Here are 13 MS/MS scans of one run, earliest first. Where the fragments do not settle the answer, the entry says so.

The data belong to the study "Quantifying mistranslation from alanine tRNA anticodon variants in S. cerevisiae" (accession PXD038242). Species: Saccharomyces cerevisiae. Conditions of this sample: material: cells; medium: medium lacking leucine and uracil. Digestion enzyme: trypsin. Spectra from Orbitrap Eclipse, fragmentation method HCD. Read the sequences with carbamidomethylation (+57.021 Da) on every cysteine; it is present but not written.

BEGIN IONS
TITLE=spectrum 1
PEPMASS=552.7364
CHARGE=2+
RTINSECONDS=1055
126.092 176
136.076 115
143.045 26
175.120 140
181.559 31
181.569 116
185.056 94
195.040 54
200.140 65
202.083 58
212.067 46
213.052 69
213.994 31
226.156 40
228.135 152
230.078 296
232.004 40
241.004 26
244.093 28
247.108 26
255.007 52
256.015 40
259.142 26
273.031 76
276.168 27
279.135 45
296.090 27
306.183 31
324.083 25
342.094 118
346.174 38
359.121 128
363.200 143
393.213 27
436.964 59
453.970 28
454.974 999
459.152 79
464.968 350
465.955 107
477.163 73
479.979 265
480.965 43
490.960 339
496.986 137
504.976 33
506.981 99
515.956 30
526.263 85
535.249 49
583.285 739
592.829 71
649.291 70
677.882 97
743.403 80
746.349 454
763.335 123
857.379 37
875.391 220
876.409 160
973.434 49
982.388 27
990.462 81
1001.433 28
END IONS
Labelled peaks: y1 = 175.12, y2 = 276.17, y3 = 363.20, y4 = 526.26, y5 = 583.29, y6 = 746.35, y7 = 875.39, b2 = 230.08, b3 = 359.12, y2-NH3 = 259.14, y3-NH3 = 346.17, y7-H2O = 857.38, b2-H2O = 212.07, b2-NH3 = 213.05, b3-NH3 = 342.09, a2 = 202.08, imm. Y = 136.08
Peptide call: DNEYGYSTR [99%]
Molecular formula: C46H65N13O19
Backbone bonds with an ion: 7 of 8
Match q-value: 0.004

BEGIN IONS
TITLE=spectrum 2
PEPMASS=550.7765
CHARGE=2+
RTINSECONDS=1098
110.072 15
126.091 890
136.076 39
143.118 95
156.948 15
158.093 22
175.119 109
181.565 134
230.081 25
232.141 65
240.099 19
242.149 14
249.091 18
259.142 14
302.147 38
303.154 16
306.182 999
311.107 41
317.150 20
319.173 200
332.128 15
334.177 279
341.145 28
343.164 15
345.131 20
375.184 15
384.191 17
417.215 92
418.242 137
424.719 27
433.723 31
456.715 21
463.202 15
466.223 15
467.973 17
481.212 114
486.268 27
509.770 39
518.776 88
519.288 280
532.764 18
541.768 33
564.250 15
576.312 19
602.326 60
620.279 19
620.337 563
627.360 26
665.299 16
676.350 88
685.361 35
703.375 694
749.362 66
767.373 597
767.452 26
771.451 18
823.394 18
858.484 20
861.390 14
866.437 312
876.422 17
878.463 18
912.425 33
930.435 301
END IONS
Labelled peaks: y1 = 175.12, y2 = 232.14, y3 = 319.17, y4 = 418.24, y5 = 519.29, y6 = 620.34, y7 = 767.37, y7^2 = 384.19, y8 = 930.44, b2 = 334.18, b3 = 481.21, y1-NH3 = 158.09, y3-NH3 = 302.15, y6-H2O = 602.33, y7-CH4SO = 703.38, y7-H2O = 749.36, y7-H2O^2 = 375.18, y8-CH4SO = 866.44, y8-H2O = 912.43, y8-H2O^2 = 456.72, b2-NH3 = 317.15, b3-CH4SO = 417.22, b3-H2O = 463.20, b4-H2O = 564.25, b5-H2O = 665.30, a1 = 143.12, a2 = 306.18, p-CH4SO^2 = 518.78, p-H2O^2 = 541.77, int M[+15.9949]T = 249.09, int YM[+15.9949] = 311.11, imm. K(ac)-NH3 = 126.09, imm. Y = 136.08
Peptide call: K[+42.0106]YM[+15.9949]TTVSGR [99%]
Molecular formula: C46H77N13O16S
Backbone bonds with an ion: 8 of 8
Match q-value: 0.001
Organism: Saccharomyces cerevisiae

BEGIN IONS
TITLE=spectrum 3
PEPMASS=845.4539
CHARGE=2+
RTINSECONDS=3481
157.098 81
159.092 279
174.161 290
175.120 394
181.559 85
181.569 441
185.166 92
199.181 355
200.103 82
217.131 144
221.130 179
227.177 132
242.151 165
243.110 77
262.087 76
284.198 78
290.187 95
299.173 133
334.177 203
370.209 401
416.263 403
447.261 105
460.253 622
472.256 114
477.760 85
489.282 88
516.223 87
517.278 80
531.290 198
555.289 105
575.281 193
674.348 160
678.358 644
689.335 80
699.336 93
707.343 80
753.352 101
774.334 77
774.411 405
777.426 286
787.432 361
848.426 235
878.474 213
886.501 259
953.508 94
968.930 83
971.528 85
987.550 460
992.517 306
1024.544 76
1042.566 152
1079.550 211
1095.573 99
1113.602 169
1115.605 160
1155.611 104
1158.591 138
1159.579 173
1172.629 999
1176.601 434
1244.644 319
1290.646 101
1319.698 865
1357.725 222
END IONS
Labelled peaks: y1 = 175.12, y4 = 460.25, y5 = 575.28, y6 = 674.35, y7 = 787.43, y8 = 886.50, y9 = 987.55, y10 = 1115.61, y11 = 1172.63, y12 = 1319.70, b3 = 200.10, b4 = 370.21, b5 = 517.28, y11-NH3 = 1155.61, a5 = 489.28, int GAK[+42.0106] = 299.17
Peptide call: AGAK[+42.0106]FGQTVLVDGVER picked at isotope +1 [99%]
Molecular formula: C74H121N21O24
Backbone bonds with an ion: 11 of 15
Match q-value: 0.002
Organism: Saccharomyces cerevisiae

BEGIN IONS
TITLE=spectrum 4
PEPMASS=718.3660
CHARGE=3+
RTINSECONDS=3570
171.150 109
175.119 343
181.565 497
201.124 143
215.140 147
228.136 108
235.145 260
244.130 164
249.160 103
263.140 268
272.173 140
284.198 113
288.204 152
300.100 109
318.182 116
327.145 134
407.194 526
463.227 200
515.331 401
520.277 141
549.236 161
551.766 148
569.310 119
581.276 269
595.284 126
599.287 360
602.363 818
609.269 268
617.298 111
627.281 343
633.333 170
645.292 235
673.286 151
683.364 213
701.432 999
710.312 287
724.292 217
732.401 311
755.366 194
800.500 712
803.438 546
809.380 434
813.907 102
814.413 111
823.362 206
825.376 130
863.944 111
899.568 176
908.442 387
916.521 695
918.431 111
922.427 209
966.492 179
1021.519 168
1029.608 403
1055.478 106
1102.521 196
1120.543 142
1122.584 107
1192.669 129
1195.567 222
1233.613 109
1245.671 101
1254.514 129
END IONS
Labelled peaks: y1 = 175.12, y2 = 288.20, y4 = 515.33, y5 = 602.36, y6 = 701.43, y7 = 800.50, y8 = 899.57, y11 = 1245.67, b2 = 263.14, b11 = 1254.51, a2 = 235.15, int VSG = 244.13
Peptide call: YVMESGAK[+42.0106]GCEVVVSGK[+42.0106]LR [85%]; another sequence or form [15%]
Molecular formula: C92H153N25O30S2
Backbone bonds with an ion: 9 of 18
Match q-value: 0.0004
Organism: Saccharomyces cerevisiae

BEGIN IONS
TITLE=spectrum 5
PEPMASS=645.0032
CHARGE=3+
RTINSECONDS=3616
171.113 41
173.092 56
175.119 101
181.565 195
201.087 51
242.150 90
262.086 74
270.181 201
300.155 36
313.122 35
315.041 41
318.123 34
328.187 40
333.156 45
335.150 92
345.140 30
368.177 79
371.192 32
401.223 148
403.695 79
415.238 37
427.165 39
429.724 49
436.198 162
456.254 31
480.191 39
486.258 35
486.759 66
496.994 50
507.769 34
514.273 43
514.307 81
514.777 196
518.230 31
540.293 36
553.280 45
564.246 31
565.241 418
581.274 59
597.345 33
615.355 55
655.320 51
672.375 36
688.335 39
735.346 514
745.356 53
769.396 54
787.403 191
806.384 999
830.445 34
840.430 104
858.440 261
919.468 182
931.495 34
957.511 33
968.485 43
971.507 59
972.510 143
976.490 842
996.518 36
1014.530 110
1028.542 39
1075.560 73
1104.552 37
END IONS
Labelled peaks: y1 = 175.12, y2 = 335.15, y3 = 436.20, y4 = 565.24, y5 = 735.35, y5^2 = 368.18, y6 = 806.38, y6^2 = 403.70, y7 = 919.47, y8 = 976.49, y9 = 1075.56, b2 = 270.18, b3 = 401.22, b4 = 514.31, b5 = 615.36, b6 = 672.38, b7 = 787.40, b8 = 858.44, b8^2 = 429.72, b9 = 957.51, b10 = 1014.53, b10^2 = 507.77, y2-NH3 = 318.12, b5-H2O = 597.35, b7-H2O = 769.40, b8-H2O = 840.43, b10-H2O = 996.52, a8 = 830.45, int AV = 171.11, int AK[+42.0106] = 242.15, int TC = 262.09, int K[+42.0106]E = 300.16, int TGDA = 345.14, int AK[+42.0106]E = 371.19, int K[+42.0106]ML = 415.24
Peptide call: VK[+42.0106]MLTGDAVGIAK[+42.0106]ETCR [85%]; another sequence or form [15%]
Molecular formula: C81H141N23O27S2
Backbone bonds with an ion: 15 of 16
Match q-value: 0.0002
Organism: Saccharomyces cerevisiae

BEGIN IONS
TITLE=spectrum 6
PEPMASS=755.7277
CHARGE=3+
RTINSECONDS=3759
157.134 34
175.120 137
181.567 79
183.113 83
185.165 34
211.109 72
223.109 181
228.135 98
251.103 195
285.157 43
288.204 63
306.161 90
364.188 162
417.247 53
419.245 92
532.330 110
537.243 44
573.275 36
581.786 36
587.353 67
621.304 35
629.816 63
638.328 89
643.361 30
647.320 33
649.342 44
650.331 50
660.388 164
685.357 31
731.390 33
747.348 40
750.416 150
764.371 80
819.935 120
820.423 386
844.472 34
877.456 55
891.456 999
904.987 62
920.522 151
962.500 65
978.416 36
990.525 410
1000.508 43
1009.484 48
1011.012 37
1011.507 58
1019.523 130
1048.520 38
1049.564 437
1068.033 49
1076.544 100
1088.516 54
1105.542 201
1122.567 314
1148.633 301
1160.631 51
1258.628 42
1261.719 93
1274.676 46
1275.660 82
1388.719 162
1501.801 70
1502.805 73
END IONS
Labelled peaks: y1 = 175.12, y2 = 306.16, y3 = 419.25, y4 = 532.33, y5 = 660.39, y6 = 820.42, y7 = 891.46, y12 = 1502.81, y16^2 = 962.50, y17^2 = 1019.52, y18^2 = 1076.54, b2 = 228.14, b9 = 990.53, b11 = 1275.66, b11^2 = 638.33, y5-NH3 = 643.36, y17-NH3^2 = 1011.01, y18-NH3^2 = 1068.03, b2-NH3 = 211.11, b11-NH3 = 1258.63, b11-NH3^2 = 629.82, int NGI = 285.16, y17-NH3^2 iso1 = 1011.51
Peptide call: LNNNGIHINNK[+43.0058]VACQLIMR [85%]; another sequence or form [15%]
Molecular formula: C94H161N33O28S2
Backbone bonds with an ion: 13 of 18
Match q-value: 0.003

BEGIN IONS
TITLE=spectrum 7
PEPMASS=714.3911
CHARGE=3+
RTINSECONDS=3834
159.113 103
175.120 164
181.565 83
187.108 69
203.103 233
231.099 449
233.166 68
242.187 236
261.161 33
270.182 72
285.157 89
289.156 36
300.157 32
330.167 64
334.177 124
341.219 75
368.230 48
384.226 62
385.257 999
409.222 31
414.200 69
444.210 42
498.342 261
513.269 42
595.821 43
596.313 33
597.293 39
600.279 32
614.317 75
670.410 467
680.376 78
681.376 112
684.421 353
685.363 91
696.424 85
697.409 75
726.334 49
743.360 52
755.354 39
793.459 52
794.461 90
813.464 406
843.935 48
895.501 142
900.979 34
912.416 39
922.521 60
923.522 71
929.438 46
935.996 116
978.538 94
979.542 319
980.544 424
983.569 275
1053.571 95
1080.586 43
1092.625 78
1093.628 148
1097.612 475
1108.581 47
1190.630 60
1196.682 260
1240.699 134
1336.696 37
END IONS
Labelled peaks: y1 = 175.12, y7 = 685.36, y9 = 895.50, y11 = 1053.57, y12 = 1190.63, y12^2 = 595.82, y16^2 = 843.94, y18^2 = 936.00, b2 = 270.18, b3 = 341.22, y7-H2O^2 = 334.18, y10-H2O = 978.54, a2 = 242.19, y10-H2O iso1 = 979.54
Peptide call: K[+42.0106]VAIYGYLHGTPLPSAPGTR picked at isotope +1 [75%]; another sequence or form [25%]

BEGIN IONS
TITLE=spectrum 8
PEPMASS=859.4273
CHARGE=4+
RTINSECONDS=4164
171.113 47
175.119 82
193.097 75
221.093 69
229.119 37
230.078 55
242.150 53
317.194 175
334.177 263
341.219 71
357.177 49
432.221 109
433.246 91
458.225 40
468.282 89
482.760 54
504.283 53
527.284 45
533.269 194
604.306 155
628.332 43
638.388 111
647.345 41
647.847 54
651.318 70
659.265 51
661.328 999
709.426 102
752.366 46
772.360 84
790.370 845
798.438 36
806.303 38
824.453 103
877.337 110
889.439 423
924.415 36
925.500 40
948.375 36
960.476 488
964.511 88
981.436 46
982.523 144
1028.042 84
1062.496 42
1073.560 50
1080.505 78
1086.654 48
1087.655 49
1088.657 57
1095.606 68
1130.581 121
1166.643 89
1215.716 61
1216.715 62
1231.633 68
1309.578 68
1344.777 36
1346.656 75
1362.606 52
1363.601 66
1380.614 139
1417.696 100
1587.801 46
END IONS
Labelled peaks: y1 = 175.12, y3 = 317.19, y4 = 432.22, y5 = 533.27, y6 = 604.31, y7 = 661.33, y8 = 790.37, y9 = 889.44, y10 = 960.48, y11 = 1073.56, y12 = 1130.58, y13 = 1231.63, y14 = 1346.66, y15 = 1417.70, y16 = 1587.80, y20^2 = 1028.04, b2 = 221.09, b3 = 334.18, b4 = 433.25, b5 = 504.28, b6 = 651.32, b7 = 752.37, b9 = 924.42, b10 = 981.44, b11 = 1080.51, b13 = 1309.58, b14 = 1380.61, y8-H2O = 772.36, b11-H2O = 1062.50, b14-H2O = 1362.61, a2 = 193.10, int VA = 171.11, int VE = 229.12, int ND = 230.08, int K[+42.0106]A = 242.15, int K[+42.0106]K[+42.0106] = 341.22, int K[+42.0106]AD = 357.18, int K[+42.0106]ADT = 458.23, int PSLK[+42.0106] = 468.28, int K[+42.0106]K[+42.0106]AD = 527.28, int PSLK[+42.0106]K[+42.0106] = 638.39, int PSLK[+42.0106]K[+42.0106]A = 709.43, b14-H2O iso1 = 1363.60
Peptide call: GYLVAM[+15.9949]TGDGVNDAPSLK[+42.0106]K[+42.0106]ADTGIAVEGATDAAR [90%]
Molecular formula: C145H236N40O54S
Backbone bonds with an ion: 26 of 33
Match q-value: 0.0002

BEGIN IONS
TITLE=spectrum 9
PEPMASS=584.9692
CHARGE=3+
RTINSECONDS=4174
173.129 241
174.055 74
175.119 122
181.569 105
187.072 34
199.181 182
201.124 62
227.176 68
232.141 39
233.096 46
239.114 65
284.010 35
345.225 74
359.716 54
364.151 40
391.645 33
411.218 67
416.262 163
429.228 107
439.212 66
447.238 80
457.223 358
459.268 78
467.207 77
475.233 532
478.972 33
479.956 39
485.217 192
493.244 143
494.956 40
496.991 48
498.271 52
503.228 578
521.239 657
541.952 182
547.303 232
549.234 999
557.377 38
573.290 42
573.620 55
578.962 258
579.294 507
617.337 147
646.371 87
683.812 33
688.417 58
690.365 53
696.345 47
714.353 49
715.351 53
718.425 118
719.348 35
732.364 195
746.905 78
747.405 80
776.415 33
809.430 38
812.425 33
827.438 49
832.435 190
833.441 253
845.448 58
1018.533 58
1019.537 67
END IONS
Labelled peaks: y1 = 175.12, y2 = 232.14, y3 = 345.23, y4 = 416.26, y5 = 547.30, y6 = 646.37, y8 = 832.44, y10 = 1018.53, b2 = 201.12, b7-H2O = 715.35, a2 = 173.13, y8 iso1 = 833.44, y10 iso1 = 1019.54
Peptide call: SIGSSMK[+42.0106]SVGEVMAIGR picked at isotope +2 [99%]
Molecular formula: C72H127N21O25S2
Backbone bonds with an ion: 9 of 16
Organism: Saccharomyces cerevisiae

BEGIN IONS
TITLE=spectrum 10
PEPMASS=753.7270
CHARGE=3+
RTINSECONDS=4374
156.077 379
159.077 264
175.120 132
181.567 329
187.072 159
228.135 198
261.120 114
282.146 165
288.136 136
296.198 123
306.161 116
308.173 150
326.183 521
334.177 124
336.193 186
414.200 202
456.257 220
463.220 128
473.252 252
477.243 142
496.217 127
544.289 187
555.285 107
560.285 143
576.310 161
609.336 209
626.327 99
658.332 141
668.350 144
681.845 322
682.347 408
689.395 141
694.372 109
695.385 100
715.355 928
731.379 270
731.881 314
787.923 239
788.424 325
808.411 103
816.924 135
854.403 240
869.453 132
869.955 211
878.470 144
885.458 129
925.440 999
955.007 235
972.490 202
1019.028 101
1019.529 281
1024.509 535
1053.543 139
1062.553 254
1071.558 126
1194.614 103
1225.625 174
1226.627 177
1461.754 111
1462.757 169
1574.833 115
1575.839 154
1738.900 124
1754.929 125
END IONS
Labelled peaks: y1 = 175.12, y2 = 306.16, y5 = 694.37, y6 = 854.40, y7 = 925.44, y7^2 = 463.22, y8 = 1024.51, y9 = 1194.61, y13^2 = 816.92, b2 = 228.14, b6 = 626.33, y13-NH3^2 = 808.41, b5-NH3 = 496.22, int PINNK[+42.0106] = 609.34
Peptide call: LNNNGIPINNK[+42.0106]VACQFIMR picked at isotope +1 [99%]
Molecular formula: C97H160N30O28S2
Backbone bonds with an ion: 9 of 18
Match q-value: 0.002

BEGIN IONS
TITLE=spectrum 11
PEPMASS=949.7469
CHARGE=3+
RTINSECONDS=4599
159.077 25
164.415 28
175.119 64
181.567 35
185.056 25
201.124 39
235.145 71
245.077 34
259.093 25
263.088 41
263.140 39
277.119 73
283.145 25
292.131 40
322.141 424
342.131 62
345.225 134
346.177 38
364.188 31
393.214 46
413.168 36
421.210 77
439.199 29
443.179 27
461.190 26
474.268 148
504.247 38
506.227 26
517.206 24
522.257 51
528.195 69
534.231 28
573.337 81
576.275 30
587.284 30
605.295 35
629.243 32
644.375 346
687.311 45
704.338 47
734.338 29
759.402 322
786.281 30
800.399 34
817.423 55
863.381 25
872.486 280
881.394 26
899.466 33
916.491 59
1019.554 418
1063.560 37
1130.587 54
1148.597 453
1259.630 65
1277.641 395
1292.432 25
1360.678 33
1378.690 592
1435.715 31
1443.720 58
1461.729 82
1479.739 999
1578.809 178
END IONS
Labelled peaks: y2 = 263.09, y11 = 1292.43, b4 = 534.23, b5 = 704.34, b6 = 817.42, b7 = 916.49, b8 = 1063.56, y2-H2O = 245.08, b4-NH3 = 517.21, b5-NH3 = 687.31, b6-NH3 = 800.40, b7-NH3 = 899.47
Peptide call: QNQYK[+42.0106]LVFYQVTPEDADEEEDDE picked at isotope +1 [90%]
Molecular formula: C123H176N28O50
Backbone bonds with an ion: 7 of 22
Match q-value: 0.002
Organism: Saccharomyces cerevisiae

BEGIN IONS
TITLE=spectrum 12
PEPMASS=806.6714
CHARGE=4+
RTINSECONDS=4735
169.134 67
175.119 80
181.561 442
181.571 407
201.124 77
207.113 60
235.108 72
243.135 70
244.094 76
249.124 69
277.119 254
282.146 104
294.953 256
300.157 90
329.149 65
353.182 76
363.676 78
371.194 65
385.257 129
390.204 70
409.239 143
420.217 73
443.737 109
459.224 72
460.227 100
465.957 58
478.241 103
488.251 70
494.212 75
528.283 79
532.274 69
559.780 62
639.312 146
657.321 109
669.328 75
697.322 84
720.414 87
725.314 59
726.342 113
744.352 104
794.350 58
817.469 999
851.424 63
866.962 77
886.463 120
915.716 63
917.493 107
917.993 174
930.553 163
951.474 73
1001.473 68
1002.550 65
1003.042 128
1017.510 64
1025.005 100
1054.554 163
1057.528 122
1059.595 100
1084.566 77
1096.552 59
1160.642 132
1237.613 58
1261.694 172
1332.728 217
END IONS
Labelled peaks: y1 = 175.12, y3 = 385.26, y6 = 720.41, y7 = 817.47, y7^2 = 409.24, y8 = 930.55, y9 = 1059.60, y10 = 1160.64, y11 = 1261.69, y12 = 1332.73, y16^2 = 866.96, y17^2 = 917.49, y18^2 = 1002.55, b2 = 300.16, b3 = 371.19, b6 = 657.32, b7 = 744.35, b10 = 1057.53, b2-H2O = 282.15, b3-H2O = 353.18, b6-H2O = 639.31, b7-H2O = 726.34, b7-H2O^2 = 363.68, b8-H2O^2 = 420.22, int SL = 201.12, int AY-CO = 207.11, int AY = 235.11, int LE = 243.14, y17^2 iso1 = 917.99
Peptide call: EK[+42.0106]ATNASLEAYK[+42.0106]TASEIATTELPPTHPIR [75%]; another sequence or form [25%]

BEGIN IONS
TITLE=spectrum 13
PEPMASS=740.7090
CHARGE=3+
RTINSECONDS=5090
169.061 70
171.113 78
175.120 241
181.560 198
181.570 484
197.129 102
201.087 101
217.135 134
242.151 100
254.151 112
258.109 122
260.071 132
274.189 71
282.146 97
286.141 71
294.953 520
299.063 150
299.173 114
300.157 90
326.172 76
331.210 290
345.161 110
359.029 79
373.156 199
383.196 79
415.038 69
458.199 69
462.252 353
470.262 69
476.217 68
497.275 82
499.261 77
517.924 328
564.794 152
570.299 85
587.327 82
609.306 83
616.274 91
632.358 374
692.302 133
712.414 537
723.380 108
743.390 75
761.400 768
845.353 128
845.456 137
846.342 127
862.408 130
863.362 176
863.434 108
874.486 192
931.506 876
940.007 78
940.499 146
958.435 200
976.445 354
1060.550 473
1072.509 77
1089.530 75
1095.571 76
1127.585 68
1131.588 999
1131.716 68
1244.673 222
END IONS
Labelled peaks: y1 = 175.12, y2 = 274.19, y3 = 331.21, y4 = 462.25, y5 = 632.36, y6 = 761.40, y7 = 874.49, y8 = 931.51, y9 = 1060.55, y10 = 1131.59, y11 = 1244.67, b5 = 476.22, b9 = 863.36, b10 = 976.45, b11 = 1089.53, y6-H2O = 743.39, b7-H2O = 616.27, b9-H2O = 845.35, b9-NH3 = 846.34, b10-H2O = 958.44, b11-NH3 = 1072.51, int GL = 171.11, int AE = 201.09, int AEG = 258.11, int EK[+42.0106]-H2O = 282.15, int EK[+42.0106] = 300.16, int GIEK[+42.0106] = 470.26
Peptide call: GTGLM[+15.9949]SANN[+0.9840]IIAEGIEK[+42.0106]MGVR [55%]; GTGLM[+15.9949]SAN[+0.9840]NIIAEGIEK[+42.0106]MGVR [35%]
Organism: Saccharomyces cerevisiae